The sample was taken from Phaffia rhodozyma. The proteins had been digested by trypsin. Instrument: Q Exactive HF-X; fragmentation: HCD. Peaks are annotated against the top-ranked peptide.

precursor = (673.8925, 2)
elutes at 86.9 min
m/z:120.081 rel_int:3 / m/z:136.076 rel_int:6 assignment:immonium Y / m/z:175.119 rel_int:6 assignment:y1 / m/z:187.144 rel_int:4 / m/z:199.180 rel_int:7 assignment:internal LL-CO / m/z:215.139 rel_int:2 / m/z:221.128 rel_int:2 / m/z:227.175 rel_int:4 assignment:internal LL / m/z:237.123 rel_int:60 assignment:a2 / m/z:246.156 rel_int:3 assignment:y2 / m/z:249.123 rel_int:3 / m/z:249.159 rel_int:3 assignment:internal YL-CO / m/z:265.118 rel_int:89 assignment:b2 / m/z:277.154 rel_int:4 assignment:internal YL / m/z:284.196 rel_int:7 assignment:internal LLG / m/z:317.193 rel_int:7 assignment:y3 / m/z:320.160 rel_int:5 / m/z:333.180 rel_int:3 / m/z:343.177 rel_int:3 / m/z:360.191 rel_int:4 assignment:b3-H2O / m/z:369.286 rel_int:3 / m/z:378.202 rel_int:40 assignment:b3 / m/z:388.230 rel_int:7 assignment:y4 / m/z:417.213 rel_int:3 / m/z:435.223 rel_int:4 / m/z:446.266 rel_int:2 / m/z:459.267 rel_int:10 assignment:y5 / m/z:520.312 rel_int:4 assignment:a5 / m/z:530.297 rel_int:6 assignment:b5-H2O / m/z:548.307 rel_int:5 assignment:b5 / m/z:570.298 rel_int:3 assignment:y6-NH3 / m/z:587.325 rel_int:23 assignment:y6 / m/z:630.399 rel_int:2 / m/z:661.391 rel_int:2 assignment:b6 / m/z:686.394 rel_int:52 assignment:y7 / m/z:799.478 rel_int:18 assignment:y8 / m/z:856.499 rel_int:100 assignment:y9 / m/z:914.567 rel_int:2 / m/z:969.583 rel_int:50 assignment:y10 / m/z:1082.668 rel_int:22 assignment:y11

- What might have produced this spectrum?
  TYLLGIVQAAAAR (prob. 0.99)

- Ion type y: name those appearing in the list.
  y1, y2, y3, y4, y5, y6, y7, y8, y9, y10 and y11.

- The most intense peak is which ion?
  That's y9 at m/z 856.499, in other words the last 9 residues (GIVQAAAAR), charge 1+.

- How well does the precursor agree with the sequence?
  -1.0 ppm, based on a calculated m/z of 673.8932.

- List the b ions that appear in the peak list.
  b2, b3, b5 and b6.